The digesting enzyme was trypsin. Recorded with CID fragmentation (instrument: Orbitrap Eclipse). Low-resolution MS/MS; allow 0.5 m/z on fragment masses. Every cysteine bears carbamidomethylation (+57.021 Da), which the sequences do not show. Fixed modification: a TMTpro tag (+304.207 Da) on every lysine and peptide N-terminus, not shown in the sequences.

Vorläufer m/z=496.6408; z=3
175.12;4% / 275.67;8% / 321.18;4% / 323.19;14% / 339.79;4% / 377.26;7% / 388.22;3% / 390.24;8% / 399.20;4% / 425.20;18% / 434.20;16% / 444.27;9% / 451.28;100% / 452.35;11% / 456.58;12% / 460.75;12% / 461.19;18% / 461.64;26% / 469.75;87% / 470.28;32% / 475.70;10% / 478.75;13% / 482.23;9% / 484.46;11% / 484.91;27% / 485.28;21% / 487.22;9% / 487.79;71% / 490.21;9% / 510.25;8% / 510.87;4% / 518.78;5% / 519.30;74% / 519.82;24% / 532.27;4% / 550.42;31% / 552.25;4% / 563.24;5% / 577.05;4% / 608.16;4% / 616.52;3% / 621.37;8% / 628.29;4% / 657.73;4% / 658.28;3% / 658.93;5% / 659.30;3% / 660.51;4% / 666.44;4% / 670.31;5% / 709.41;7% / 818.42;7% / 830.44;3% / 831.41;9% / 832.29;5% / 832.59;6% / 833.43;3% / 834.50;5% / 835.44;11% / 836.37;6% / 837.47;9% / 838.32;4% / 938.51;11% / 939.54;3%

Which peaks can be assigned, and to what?
339.79 y4++, 390.24 y5++, 425.20 b5-H2O++, 434.20 b5++ or y1-NH3, 451.28 y1, 452.35 y1 iso1, 460.75 b6-H2O++, 469.75 b6++, 519.30 b7++, 550.42 y2, 563.24 b2-H2O, 621.37 y3, 709.41 b3, 938.51 b6, 939.54 b6 iso1

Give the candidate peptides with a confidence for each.
* YLQTGAVK (prob. 0.99)

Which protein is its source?
Aerobic glycerol-3-phosphate dehydrogenase (KY5_1464, A0A291Q4E6), residues 90 to 97 (shared; other genes: 1).